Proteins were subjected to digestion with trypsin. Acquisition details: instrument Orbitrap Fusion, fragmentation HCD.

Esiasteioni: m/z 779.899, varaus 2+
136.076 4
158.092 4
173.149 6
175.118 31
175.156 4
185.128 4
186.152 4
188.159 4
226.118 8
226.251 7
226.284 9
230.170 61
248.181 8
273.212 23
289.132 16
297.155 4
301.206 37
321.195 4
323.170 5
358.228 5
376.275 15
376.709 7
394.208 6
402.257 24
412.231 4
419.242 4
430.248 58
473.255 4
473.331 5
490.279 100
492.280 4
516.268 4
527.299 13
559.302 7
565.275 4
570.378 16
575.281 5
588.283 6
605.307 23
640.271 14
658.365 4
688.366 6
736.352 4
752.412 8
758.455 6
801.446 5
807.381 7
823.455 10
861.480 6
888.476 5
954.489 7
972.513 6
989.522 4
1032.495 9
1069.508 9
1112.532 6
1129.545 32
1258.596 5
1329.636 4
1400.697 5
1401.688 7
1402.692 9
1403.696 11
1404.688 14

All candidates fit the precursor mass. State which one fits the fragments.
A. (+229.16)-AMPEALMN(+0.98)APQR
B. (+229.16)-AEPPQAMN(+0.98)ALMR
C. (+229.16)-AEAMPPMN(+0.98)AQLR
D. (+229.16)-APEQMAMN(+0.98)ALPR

(+229.16)-AEPPQAMN(+0.98)ALMR (B).

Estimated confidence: very high
Interpreted peaks: 158.092: y1-NH3, 175.118: y1, 185.128: int. AL, 226.118: int. PQ, 230.170: intact tag, 273.212: a1, 289.132: y2-NH3, 297.155: int. PQA, 301.206: b1, 323.170: int. PPQ, 394.208: int. PPQA, 402.257: a2, 419.242: y3, 430.248: b2, 473.255: y4-NH3, 490.279: y4, 527.299: b3, 565.275: y10 2+, 588.283: y5-NH3, 605.307: y5, 640.271: int. PPQAMN(+0.98), 736.352: y6, 752.412: b5, 807.381: y7, 823.455: b6, 954.489: b7, 1032.495: y9, 1069.508: b8, 1129.545: y10, 1258.596: y11